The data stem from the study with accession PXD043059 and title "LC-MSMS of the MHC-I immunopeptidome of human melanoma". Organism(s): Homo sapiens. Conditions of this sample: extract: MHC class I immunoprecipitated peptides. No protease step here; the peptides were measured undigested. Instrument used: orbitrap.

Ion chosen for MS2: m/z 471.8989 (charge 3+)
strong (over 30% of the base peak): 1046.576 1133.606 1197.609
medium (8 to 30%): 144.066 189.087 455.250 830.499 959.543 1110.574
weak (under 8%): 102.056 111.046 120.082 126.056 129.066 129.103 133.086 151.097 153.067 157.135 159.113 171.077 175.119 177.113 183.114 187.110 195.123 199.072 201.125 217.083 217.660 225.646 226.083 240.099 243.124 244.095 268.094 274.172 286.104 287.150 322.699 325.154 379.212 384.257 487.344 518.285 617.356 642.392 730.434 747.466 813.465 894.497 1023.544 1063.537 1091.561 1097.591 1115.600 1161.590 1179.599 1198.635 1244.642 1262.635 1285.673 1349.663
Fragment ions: {"102.056": "Imm-E", "120.082": "Imm-F", "175.119": "y1", "189.087": "a2", "199.072": "b2-H2O", "217.083": "b2", "286.104": "b3-H2O", "379.212": "y3", "518.285": "y4-NH3", "617.356": "y5-NH3", "730.434": "y6-NH3", "747.466": "y6", "830.499": "y7-CH4SO", "894.497": "y7", "959.543": "y8-CH4SO", "1023.544": "y8", "1046.576": "y9-CH4SO", "1110.574": "y9", "1133.606": "y10-CH4SO", "1179.599": "y10-H2O", "1197.609": "y10"}
Peptide call: DTSSEM[+15.9949]LVRFGR, 0.99
PTMs: oxidation on M6
Elemental formula: C58H96N18O21S
Theoretical neutral mass: 1412.6718 Da
Intensity explained: 69%
Backbone bonds with an ion: 7 of 11
Taxon: Homo sapiens
Order not shown by the fragments: D1-T2, L7-R9, F10-G11